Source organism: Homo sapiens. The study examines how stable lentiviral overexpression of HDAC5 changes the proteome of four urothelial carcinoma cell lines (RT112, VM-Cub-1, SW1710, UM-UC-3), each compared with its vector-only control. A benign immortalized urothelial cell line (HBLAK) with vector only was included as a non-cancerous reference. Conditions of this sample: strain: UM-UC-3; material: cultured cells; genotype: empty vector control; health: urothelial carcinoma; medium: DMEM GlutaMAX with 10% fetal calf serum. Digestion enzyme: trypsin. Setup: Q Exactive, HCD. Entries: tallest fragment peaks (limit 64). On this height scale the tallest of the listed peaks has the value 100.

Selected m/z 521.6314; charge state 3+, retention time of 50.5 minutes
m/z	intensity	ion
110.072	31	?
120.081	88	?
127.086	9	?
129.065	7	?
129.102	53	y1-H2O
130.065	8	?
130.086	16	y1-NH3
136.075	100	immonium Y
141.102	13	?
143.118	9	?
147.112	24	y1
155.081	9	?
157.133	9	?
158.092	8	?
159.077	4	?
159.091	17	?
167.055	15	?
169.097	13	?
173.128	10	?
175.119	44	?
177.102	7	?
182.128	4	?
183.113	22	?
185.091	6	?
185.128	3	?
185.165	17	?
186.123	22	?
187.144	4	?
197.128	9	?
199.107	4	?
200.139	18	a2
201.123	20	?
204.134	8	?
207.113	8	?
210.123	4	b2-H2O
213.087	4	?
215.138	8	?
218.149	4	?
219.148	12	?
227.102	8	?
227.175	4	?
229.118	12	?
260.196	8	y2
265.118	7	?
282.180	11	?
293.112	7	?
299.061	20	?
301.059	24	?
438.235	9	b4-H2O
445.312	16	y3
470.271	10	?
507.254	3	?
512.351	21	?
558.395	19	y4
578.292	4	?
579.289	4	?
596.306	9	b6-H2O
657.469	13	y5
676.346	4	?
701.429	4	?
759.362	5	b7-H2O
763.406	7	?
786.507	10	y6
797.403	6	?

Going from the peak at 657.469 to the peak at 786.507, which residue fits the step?
The gap is 129.038, which matches glutamate (E), residue mass 129.043.

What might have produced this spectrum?
1. QVVESAYEVIK[Carbamidomethyl]LK - 90%

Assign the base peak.
The peak at m/z 136.075 is immonium Y: the immonium ion of tyrosine.

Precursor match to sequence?
The computed m/z is 521.6311; the error is therefore +0.5 ppm.

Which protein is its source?
L-lactate dehydrogenase A chain (LDHA, P00338), residues 233 to 245.